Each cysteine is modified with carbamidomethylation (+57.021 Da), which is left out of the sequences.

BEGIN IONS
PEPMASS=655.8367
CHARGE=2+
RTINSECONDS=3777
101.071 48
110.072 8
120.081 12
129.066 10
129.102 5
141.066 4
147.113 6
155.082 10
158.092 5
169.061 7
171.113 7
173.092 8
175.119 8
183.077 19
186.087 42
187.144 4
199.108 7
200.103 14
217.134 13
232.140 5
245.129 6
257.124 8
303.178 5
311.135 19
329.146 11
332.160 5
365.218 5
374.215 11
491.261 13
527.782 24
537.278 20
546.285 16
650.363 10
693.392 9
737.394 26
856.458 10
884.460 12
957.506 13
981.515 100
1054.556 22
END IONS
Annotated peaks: 147.113 [y1 +K] | 365.218 [y3 +FA] | 693.392 [y6 +TNI] | 856.458 [y7 +Y] | 957.506 [y8 +T] | 1054.556 [y9 +P] | 527.782 [y9 2+] | 186.087 [b2 +AN] | 257.124 [b3 +A] | 129.102 [y1-H2O] | 169.061 [b2-NH3] | 158.092 [a2] | 120.081 [imm. F]
Peptide candidates: {"ANAPTYTNIFAK": "probable, 95%"}
Modifications: none; Mass error: -5.9 ppm; Share of listed intensity explained: 29%; Bonds covered: 7 of 11
Further peaks fit a co-eluting peptide: EAQPFSLYAAGR, charge 2, m/z 655.33; its peaks: 175.119 [y1] | 232.140 [y2] | 303.178 [y3] | 329.146 [b3] | 374.215 [y4] | 537.278 [y5] | 650.363 [y6] | 737.394 [y7] | 884.460 [y8] | 981.515 [y9]

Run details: Organism: Methylocystis hydrogenophila. Protein digestion was performed with trypsin. Data were collected on Q Exactive.